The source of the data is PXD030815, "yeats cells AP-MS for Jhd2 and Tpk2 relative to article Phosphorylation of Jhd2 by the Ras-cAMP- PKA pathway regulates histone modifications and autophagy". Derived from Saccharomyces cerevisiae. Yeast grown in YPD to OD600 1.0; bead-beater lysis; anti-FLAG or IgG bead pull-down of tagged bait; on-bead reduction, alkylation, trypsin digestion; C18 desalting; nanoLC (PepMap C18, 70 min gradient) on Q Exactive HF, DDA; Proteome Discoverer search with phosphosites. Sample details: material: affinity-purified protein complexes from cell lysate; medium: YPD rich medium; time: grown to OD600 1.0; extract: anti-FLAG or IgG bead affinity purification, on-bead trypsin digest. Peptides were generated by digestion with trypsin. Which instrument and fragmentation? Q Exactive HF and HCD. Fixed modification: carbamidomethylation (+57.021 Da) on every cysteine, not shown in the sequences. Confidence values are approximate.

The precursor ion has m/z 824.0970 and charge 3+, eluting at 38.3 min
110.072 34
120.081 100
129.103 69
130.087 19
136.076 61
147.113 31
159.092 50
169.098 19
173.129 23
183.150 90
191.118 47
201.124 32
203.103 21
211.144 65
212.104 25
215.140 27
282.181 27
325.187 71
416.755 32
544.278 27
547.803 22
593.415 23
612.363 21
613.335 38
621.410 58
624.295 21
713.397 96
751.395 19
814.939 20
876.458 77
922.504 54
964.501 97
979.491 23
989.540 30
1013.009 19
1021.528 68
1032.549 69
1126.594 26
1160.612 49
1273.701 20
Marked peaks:
y1	147.113
y6	713.397
y7	876.458
y9	1032.549
y10	1160.612
y11	1273.701
y14++	814.939
y17++	964.501
y18++	1021.528
y20++	1126.594
y20+++	751.395
y1-H2O	129.103
y1-NH3	130.087
y18-NH3++	1013.009
a2	191.118
int PI-CO	183.150
int PI	211.144
int NP	212.104
int PIN	325.187
imm. F	120.081
imm. Y	136.076
ID: AFPINPSDINQLQGVYPSRPEK, 0.90
Chemical formula: C111H172N30O34
Calculated monoisotopic mass: 2469.2652 Da
Share of listed intensity explained: 66%
Bond coverage: 10 of 21
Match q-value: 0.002
Neutral mass: 2469.269 Da
Termini: one end was not made by the enzyme
Stretches of unproven order: A1-F2, P3-I4, P6-D8, I9-Q11, G14-V15, P17-E21